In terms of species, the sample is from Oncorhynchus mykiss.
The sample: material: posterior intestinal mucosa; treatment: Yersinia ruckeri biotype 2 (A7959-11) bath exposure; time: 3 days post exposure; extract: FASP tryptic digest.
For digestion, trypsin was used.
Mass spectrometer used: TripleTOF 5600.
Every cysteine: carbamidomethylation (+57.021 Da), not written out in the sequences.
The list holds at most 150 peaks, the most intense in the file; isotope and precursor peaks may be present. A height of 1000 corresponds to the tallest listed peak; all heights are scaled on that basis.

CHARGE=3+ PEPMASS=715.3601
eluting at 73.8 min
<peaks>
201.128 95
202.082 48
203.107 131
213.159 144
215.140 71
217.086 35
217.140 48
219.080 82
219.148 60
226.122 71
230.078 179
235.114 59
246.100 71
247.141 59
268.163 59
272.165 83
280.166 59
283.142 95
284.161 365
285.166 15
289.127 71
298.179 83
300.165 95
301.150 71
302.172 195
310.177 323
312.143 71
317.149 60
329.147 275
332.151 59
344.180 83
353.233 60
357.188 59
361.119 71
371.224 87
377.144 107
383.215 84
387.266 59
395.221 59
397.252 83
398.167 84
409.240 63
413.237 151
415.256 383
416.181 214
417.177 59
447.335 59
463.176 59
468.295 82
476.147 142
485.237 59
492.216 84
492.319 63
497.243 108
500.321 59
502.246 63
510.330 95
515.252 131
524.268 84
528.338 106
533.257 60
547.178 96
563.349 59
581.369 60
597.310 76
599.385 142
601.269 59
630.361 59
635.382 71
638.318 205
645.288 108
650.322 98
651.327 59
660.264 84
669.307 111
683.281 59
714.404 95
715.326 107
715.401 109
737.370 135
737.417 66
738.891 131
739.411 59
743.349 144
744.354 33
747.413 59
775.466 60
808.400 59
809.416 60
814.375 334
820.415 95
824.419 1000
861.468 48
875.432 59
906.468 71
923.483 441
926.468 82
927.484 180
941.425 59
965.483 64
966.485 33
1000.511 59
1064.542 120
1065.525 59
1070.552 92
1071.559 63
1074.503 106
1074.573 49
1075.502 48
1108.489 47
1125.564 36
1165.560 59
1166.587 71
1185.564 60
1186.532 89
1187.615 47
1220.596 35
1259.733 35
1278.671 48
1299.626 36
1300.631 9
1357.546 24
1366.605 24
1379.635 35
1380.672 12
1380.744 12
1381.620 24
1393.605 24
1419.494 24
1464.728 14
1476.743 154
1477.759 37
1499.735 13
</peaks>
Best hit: TTVLLADMNDFVSVNDVYK (confidence 0.99)
Modified residues: none
Elemental formula: C95H150N22O32S
Precursor error: +3.6 ppm
Matched intensity: 44%
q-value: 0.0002
Fragment assignments: 824.419 (y7), 923.483 (y8), 415.256 (b4), 284.161 (b3-H2O), 310.177 (y2), 329.147 (int. VND), 416.181 (int. SVND), 638.318 (y5), 302.172 (b3), 413.237 (int. LLAD), 476.147 (int. DMND), 599.385 (b6), 737.370 (y6), 203.107 (b2), 377.144 (int. NDF), 528.338 (b5), 1074.503 (b10), 650.322 (y11^2), 510.330 (b5-H2O), 283.142 (int. SVN-H2O), 1070.552 (y9), 524.268 (y4), 397.252 (b4-H2O), 906.468 (y8-NH3), 301.150 (int. SVN), 361.119 (int. DMN), 409.240 (y3), 1071.559 (y9 iso1), 1185.564 (y10), 581.369 (b6-H2O), 1075.502 (b10 iso1), 1299.626 (y11), 285.166 (b3-H2O iso1), 1300.631 (y11 iso1)